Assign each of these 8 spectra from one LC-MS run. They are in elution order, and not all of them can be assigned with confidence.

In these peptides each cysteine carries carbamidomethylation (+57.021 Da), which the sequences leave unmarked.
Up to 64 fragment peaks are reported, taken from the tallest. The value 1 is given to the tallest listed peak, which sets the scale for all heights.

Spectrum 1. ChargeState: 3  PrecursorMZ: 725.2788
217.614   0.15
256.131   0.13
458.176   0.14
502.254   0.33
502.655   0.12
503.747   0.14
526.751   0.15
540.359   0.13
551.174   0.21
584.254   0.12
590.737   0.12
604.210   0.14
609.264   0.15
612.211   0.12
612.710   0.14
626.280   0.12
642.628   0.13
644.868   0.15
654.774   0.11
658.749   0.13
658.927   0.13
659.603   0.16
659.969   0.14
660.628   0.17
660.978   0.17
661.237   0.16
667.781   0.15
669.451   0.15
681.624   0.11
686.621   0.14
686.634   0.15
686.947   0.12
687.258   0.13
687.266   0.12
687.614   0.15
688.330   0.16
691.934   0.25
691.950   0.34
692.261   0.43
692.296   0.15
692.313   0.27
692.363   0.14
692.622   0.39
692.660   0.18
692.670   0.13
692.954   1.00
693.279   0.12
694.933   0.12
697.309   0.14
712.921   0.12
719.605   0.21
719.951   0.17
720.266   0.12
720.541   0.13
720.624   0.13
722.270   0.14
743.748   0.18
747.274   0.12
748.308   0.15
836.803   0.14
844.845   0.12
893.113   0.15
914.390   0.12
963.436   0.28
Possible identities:
  RGHTAS[+79.9663]ES[+79.9663]DEQQWPEEK, 25%
  RGHT[+79.9663]ASES[+79.9663]DEQQWPEEK, 15%
  RGHT[+79.9663]AS[+79.9663]ESDEQQWPEEK, 15%
  something else, 45%
The peaks do not settle the modification site.
Fragment ions, taking the likeliest candidate: 217.614 b(4)-H2O++, 502.254 y(4), 551.174 b(9)++, 688.330 y(5), 692.622 parent-H3PO4+++, 719.605 parent-NH3+++, 743.748 b(12)++, 836.803 b(13)++

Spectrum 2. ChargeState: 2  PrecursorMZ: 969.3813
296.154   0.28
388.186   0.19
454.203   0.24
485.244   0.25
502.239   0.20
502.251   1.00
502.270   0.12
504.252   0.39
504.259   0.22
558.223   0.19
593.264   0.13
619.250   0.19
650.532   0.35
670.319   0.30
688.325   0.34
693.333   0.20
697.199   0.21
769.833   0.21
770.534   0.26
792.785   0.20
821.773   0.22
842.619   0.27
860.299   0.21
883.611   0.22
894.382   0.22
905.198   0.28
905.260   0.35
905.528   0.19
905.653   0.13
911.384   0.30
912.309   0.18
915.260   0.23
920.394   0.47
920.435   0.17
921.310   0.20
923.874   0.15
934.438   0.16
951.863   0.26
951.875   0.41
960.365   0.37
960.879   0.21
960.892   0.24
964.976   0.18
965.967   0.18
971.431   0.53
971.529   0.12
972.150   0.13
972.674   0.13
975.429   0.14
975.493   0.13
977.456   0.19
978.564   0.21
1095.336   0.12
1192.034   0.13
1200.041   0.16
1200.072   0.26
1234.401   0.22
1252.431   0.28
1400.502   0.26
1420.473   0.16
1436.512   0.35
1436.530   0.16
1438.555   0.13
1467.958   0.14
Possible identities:
  GHTASES[+79.9663]DEQQWPEEK, 50%
  GHTAS[+79.9663]ESDEQQWPEEK, 5%
  something else, 45%
The peaks do not settle the modification site.
Fragment ions, taking the likeliest candidate: 454.203 b(5), 502.251 y(4), 670.319 y(5)-H2O, 688.325 y(5), 920.394 parent-H3PO4++, 960.365 parent-H2O++, 960.879 parent-NH3++, 1436.512 b(12)

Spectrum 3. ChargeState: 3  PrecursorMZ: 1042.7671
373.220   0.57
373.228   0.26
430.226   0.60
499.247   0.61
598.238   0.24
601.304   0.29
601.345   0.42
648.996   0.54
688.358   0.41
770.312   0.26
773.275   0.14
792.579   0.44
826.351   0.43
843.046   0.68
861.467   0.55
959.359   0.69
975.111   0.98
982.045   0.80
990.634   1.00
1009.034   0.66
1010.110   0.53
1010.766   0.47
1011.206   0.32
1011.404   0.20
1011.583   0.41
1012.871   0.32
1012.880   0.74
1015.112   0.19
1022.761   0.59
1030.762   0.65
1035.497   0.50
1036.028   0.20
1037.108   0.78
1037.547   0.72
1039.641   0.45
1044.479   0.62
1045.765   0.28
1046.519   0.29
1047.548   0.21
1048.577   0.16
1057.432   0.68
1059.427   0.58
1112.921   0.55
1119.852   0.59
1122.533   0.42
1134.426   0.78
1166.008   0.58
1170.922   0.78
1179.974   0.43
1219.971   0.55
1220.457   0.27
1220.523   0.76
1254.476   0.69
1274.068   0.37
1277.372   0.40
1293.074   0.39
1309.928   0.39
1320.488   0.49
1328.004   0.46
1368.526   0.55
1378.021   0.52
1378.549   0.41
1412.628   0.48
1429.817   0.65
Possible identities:
  KVTSPSSSSSSSSSDSES[+79.9663]DDEADVSEVTPR, 25%
  KVTSPSSSSSSSSSDS[+79.9663]ESDDEADVSEVTPR, 15%
  KVTSPSSSSSSSSS[+79.9663]DSESDDEADVSEVTPR, 10%
  KVTSPSSSSSSSS[+79.9663]SDSESDDEADVSEVTPR, 10%
  something else, 40%
The peaks do not settle the modification site.
Fragment ions, taking the likeliest candidate: 373.220 y(3), 688.358 y(6), 959.359 y(17)++, 1010.110 parent-H3PO4+++, 1012.880 b(20)++, 1035.497 b(11), 1112.921 b(22)++, 1122.533 b(12), 1219.971 b(24)++, 1220.457 y(23)++, 1254.476 b(25)-H2O++, 1328.004 b(26)++, 1368.526 b(27)-H2O++

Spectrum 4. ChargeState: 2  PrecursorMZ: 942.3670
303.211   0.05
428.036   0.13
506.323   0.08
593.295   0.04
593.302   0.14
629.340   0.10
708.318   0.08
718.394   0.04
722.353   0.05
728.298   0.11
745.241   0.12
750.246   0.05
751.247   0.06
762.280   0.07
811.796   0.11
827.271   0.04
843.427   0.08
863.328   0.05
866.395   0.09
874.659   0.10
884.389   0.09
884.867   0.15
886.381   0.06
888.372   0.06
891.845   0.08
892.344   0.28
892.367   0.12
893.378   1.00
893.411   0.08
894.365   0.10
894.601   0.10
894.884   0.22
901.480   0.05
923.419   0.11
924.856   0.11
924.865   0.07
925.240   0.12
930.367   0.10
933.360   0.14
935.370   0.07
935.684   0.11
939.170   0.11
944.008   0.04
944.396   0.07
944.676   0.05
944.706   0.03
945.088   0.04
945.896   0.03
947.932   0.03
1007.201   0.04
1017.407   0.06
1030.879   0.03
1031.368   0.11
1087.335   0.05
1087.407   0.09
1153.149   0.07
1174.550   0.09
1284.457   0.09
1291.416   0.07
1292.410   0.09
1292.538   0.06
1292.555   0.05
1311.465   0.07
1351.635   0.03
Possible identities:
  THS[+79.9663]TSSS[+79.9663]LGSGESPFSR, 15%
  THSTS[+79.9663]SS[+79.9663]LGSGESPFSR, 15%
  THSTSS[+79.9663]S[+79.9663]LGSGESPFSR, 15%
  T[+79.9663]HSTSSS[+79.9663]LGSGESPFSR, 10%
  something else, 45%
The peaks do not settle the modification site.
Fragment ions, taking the likeliest candidate: 593.302 y(5), 722.353 y(6), 750.246 b(7)-H3PO4, 811.796 b(15)++, 863.328 b(8)-H3PO4, 866.395 y(8), 891.845 y(16)++, 893.378 parent-H3PO4++, 923.419 y(9), 933.360 parent-H2O++, 1087.335 b(10)-H2O, 1291.416 b(12), 1292.410 b(12) isotope

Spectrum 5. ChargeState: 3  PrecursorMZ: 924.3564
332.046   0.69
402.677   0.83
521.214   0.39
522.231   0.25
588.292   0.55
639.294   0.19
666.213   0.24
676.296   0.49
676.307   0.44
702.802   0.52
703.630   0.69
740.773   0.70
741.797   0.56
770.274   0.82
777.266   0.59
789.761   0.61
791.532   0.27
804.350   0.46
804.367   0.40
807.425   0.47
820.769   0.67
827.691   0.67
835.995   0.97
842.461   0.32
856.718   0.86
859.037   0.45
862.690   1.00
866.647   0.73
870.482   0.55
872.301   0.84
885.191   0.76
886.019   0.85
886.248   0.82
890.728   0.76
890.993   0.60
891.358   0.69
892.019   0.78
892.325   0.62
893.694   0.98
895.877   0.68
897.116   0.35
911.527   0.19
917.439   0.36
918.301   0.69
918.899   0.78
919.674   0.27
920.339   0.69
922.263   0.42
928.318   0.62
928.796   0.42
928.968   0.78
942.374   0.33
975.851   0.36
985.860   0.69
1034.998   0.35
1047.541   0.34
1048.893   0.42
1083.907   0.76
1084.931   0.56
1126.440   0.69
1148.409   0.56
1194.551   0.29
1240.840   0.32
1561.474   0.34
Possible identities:
  GAAS[+79.9663]QARGS[+79.9663]DSEDGEFEIQAEDDAR, 40%
  GAAS[+79.9663]QARGSDS[+79.9663]EDGEFEIQAEDDAR, 30%
  GAASQARGS[+79.9663]DS[+79.9663]EDGEFEIQAEDDAR, 20%
The peaks do not settle the modification site.
Fragment ions, taking the likeliest candidate: 402.677 y(7)++, 676.296 y(6), 740.773 b(15)-H3PO4++, 789.761 b(15)++, 804.350 y(7), 917.439 y(8), 928.318 b(9)-H2O, 975.851 b(18)-NH3++, 1083.907 b(20)++, 1148.409 b(21)++, 1561.474 b(15)-NH3

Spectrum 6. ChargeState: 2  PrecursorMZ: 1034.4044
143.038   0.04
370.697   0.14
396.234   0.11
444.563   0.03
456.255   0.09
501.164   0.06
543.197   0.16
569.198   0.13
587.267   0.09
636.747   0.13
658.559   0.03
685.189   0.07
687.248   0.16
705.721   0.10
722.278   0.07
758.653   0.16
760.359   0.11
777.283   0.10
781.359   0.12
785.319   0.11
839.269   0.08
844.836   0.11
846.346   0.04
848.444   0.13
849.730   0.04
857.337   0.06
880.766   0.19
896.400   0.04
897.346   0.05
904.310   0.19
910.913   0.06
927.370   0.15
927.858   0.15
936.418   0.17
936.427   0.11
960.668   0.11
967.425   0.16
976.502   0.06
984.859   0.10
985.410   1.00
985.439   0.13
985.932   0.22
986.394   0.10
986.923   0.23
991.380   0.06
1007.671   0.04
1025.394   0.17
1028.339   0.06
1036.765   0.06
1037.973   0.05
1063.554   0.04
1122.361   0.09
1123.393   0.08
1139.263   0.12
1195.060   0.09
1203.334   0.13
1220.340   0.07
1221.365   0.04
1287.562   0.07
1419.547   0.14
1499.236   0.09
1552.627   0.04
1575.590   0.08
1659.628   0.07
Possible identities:
  S[+79.9663]QDADSPGSS[+79.9663]GAPENLTFK, 15%
  S[+79.9663]QDADSPGS[+79.9663]SGAPENLTFK, 15%
  S[+79.9663]QDADS[+79.9663]PGSSGAPENLTFK, 10%
  SQDADS[+79.9663]PGSS[+79.9663]GAPENLTFK, 5%
  something else, 55%
The peaks do not settle the modification site.
Fragment ions, taking the likeliest candidate: 785.319 y(15)-NH3++, 848.444 y(7), 976.502 y(9), 985.410 parent-H3PO4++, 1025.394 parent-H2O++, 1122.361 b(12)-H3PO4, 1203.334 b(12)-NH3, 1220.340 b(12), 1287.562 y(12), 1575.590 b(16)-H3PO4

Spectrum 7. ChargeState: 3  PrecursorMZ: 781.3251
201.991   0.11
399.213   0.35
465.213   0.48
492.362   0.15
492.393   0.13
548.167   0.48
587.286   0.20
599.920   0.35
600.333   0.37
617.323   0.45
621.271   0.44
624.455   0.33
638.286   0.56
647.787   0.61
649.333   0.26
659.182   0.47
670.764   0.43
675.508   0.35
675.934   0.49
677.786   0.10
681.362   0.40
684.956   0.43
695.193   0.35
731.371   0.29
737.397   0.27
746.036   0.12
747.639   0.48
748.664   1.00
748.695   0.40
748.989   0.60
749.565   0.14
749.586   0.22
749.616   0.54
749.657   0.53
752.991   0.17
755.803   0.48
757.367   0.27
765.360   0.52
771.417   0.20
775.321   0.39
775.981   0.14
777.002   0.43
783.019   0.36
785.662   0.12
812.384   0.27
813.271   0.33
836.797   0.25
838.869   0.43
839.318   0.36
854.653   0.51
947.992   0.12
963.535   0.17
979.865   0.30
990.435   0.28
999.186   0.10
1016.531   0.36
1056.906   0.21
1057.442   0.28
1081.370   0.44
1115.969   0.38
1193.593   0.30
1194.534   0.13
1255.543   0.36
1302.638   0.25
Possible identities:
  T[+79.9663]KGDDTDTRDDIS[+79.9663]ILATGCK, 45%
  TKGDDT[+79.9663]DTRDDIS[+79.9663]ILATGCK, 10%
  something else, 45%
The peaks do not settle the modification site.
Fragment ions, taking the likeliest candidate: 465.213 y(4), 649.333 y(6), 748.664 parent-H3PO4+++, 765.360 y(13)++, 775.321 parent-H2O+++, 813.271 b(7), 1255.543 y(11)-NH3

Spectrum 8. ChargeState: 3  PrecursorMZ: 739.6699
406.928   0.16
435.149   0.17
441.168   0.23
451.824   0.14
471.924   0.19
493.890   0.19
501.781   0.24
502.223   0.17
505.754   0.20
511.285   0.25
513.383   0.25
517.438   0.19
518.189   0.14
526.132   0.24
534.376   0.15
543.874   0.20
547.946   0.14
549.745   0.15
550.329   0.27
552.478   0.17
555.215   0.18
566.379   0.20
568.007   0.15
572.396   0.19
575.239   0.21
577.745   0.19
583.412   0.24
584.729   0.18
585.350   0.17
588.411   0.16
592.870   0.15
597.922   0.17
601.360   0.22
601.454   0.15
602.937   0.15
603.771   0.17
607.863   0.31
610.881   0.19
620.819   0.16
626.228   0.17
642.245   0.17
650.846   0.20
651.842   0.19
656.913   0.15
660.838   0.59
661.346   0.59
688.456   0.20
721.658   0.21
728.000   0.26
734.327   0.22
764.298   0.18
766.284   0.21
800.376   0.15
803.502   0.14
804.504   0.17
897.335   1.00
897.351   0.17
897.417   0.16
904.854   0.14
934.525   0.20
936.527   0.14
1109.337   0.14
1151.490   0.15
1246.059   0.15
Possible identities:
  ERSES[+79.9663]LDPDSSMDTTLILK, 60%
  ERS[+79.9663]ESLDPDSSMDTTLILK, 25%
The peaks do not settle the modification site.
Fragment ions, taking the likeliest candidate: 502.223 b(4), 511.285 y(9)++, 518.189 int PDSSM, 549.745 b(10)-H3PO4++, 555.215 b(9)++, 642.245 b(11)++, 651.842 y(12)-H2O++, 660.838 y(12)++, 661.346 y(12)++ isotope, 688.456 y(6), 764.298 b(6)-H2O, 803.502 y(7), 897.335 b(7), 934.525 y(8)

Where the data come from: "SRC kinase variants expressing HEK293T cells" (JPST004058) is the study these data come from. The sample originates from Homo sapiens. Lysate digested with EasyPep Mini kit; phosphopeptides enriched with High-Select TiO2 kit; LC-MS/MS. Conditions of this sample: strain: HEK293T; material: cell lysate; extract: TiO2 phosphopeptide enrichment; genotype: GFP only (control). Protein digestion was performed with trypsin.